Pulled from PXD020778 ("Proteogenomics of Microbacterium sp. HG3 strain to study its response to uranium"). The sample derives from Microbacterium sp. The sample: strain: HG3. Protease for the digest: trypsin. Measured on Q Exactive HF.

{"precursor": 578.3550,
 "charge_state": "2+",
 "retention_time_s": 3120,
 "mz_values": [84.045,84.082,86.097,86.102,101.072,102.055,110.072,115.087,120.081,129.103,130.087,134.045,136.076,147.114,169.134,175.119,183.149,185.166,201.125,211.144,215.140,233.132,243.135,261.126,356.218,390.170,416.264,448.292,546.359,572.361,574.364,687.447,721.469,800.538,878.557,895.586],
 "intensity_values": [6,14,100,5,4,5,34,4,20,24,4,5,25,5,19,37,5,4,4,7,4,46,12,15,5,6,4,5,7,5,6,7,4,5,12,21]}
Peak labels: 86.097 is imm L/I; 175.119 is y1+; 183.149 is int(IP-CO); 211.144 is int(IP); 233.132 is a2+; 261.126 is b2+; 448.292 is y8++; 546.359 is parent-CH4SO++; 572.361 is y5+; 878.557 is y8-NH3+; 895.586 is y8+
Shortlist:
  M[+15.9949]IPLIGALRR, probability 90%
Modifications: oxidation on M1
Elemental formula: C51H94N16O12S
Share of listed intensity explained: 52%
Bond coverage: 3 of 9
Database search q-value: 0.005
Measured neutral mass: 1154.695 Da
Residues whose order the peaks leave open: M1-I2, P3-I5, G6-R9